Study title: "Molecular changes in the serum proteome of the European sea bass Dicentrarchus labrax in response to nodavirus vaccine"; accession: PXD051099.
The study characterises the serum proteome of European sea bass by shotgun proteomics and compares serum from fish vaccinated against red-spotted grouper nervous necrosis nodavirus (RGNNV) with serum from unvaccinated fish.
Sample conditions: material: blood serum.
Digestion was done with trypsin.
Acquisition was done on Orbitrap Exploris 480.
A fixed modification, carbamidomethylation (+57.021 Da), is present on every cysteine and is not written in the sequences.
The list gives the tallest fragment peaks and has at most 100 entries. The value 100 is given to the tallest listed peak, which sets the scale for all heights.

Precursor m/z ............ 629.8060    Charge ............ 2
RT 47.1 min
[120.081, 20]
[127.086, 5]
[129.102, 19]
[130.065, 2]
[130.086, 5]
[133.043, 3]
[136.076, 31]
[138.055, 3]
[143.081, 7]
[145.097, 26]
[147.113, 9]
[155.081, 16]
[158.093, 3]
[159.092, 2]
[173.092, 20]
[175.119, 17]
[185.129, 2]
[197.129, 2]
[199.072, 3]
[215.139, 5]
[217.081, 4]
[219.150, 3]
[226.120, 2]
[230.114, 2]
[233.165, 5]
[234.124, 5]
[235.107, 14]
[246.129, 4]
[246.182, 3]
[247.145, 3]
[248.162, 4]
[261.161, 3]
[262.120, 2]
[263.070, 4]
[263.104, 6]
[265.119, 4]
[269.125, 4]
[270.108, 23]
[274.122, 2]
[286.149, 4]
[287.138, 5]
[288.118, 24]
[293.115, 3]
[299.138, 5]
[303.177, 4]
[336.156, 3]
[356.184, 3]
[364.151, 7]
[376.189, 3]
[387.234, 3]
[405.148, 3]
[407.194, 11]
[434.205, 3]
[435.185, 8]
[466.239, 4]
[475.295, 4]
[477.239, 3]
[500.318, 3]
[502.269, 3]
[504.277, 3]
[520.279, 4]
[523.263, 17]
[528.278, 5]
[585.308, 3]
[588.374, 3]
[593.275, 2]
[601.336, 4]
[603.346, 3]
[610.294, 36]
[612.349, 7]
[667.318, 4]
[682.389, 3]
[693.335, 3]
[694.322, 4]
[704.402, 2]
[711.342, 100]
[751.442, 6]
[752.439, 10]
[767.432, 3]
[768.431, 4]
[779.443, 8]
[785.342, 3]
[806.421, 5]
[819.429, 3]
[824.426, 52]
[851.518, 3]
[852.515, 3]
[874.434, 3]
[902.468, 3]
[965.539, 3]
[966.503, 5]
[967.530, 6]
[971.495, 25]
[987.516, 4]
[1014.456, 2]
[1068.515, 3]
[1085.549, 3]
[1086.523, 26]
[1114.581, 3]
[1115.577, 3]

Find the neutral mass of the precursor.
The value is 1257.597 Da, the product of (m/z − 1.00728) and 2.

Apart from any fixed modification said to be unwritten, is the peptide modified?
Yes, deamidation on N3.

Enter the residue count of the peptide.
Its length is 11 residues.

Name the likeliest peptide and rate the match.
ATN[Deamidated]FLTSGYQR (prob. 0.99)

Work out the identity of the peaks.
y1 175.119, y2 303.177, y3 466.239, y4 523.263, y5 610.294, y6 711.342, y7 824.426, y8 971.495, y9 1086.523, b2 173.092, b3 288.118, b4 435.185, y1-NH3 158.093, y2-NH3 286.149, y6-H2O 693.335, y6-NH3 694.322, y7-H2O 806.421, y9-H2O 1068.515, b2-H2O 155.081, b3-H2O 270.108, a2 145.097, a4 407.194, LT-H2O internal 197.129, TN[Deamidated]-H2O internal 199.072, LT internal 215.139, TN[Deamidated] internal 217.081, FL-CO internal 233.165, N[Deamidated]F-CO internal 235.107, FL internal 261.161, N[Deamidated]F internal 263.104, TN[Deamidated]F internal 364.151, N[Deamidated]FL internal 376.189, imm F 120.081, imm Y 136.076

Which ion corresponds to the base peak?
The signal at m/z 711.342 corresponds to y6, namely the last 6 residues (TSGYQR), charge 1+.

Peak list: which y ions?
y1, y2, y3, y4, y5, y6, y7, y8 and y9.

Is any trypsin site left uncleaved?
Zero missed sites.

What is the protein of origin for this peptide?
Alpha-2-macroglobulin (LOC127362163, A0A8P4KEH9), residues 1022 to 1032 (not unique: other genes encoding it, 12).